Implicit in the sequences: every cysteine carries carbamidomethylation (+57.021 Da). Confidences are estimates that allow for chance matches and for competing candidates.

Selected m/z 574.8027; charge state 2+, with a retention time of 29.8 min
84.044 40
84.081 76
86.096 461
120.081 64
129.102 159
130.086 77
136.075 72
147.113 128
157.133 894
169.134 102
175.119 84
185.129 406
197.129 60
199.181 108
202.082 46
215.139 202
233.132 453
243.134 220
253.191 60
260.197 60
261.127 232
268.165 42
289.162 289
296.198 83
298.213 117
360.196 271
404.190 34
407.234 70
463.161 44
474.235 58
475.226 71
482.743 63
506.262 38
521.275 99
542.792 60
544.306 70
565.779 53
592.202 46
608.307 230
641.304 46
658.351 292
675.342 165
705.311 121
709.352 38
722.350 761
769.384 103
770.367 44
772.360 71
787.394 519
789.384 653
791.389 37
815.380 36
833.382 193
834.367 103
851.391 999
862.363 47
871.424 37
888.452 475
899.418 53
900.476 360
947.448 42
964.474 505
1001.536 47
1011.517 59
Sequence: ALIENSNM(ox)IK
Probability: 99%
PTMs: oxidation on M8
Precursor mass error: +0.1 ppm
Cleavages seen: 8 of 9
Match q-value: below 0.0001
Organism: Pisum sativum
Identified fragments: {"147.113": "y1", "260.197": "y2", "407.234": "y3", "521.275": "y4", "608.307": "y5", "722.350": "y6", "851.391": "y7", "964.474": "y8", "482.743": "y8(2+)", "185.129": "b2", "298.213": "b3", "129.102": "y1-H2O", "130.086": "y1-NH3", "544.306": "y5-CH4SO", "658.351": "y6-CH4SO", "787.394": "y7-CH4SO", "833.382": "y7-H2O", "834.367": "y7-NH3", "900.476": "y8-CH4SO", "947.448": "y8-NH3", "157.133": "a2", "202.082": "internal NS", "215.139": "internal IE-CO", "233.132": "internal M(ox)I-CO", "243.134": "internal IE", "261.127": "internal M(ox)I", "463.161": "internal NSNM(ox)", "84.044": "imm E-H2O", "84.081": "imm K-NH3", "86.096": "imm L/I"}

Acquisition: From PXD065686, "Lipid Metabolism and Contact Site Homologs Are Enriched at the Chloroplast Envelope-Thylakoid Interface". The specimen is from Lathyrus oleraceus. Pea chloroplasts were lysed, and membranes were separated on discontinuous then continuous sucrose gradients. Fractions were TCA-precipitated, gel-loaded and digested in-gel with trypsin. Peptides were run by nano-LC-MS/MS on a CSH C18 column with an Orbitrap Eclipse and searched with Mascot. The sample: material: chloroplast membrane fraction; extract: sucrose gradient membrane fraction, in-gel tryptic digest. The proteins underwent trypsin digestion. Data were collected on Orbitrap Eclipse.